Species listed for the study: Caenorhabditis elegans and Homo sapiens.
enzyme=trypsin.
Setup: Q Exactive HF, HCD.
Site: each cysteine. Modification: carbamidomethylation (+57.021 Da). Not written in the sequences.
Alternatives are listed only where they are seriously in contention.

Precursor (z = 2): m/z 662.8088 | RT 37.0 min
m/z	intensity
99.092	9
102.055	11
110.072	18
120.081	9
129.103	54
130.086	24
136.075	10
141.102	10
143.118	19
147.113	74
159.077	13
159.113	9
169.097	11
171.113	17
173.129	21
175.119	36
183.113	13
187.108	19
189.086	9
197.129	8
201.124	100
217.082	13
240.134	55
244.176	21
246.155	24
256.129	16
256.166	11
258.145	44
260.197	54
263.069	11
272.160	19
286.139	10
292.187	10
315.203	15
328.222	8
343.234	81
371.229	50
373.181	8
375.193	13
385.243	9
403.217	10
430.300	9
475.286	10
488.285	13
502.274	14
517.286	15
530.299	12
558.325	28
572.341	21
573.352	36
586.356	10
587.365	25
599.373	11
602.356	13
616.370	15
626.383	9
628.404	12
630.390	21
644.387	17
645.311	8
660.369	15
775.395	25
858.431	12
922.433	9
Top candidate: VSSEM[Oxidation]DTAIEAR
Certainty: fairly high, 90%
Chemical formula: C52H89N15O23S
Monoisotopic mass: 1323.5976 Da
Precursor error: +4.1 ppm
Intensity explained: 16%
From protein: SLC (SoLute Carrier) homolog (CELE_F13G3.7, Q19422)
Protein positions: 10-21
Species: Caenorhabditis elegans
Fragment annotation:
m/z 102.055: Imm-E
m/z 159.113: a2+
m/z 169.097: b2-H2O+
m/z 175.119: y1+
m/z 187.108: b2+
m/z 246.155: y2+
m/z 256.129: b3-H2O+
m/z 375.193: y3+
m/z 488.285: y4+
m/z 660.369: y6+
m/z 775.395: y7+
m/z 858.431: y8-CH4SO+
m/z 922.433: y8+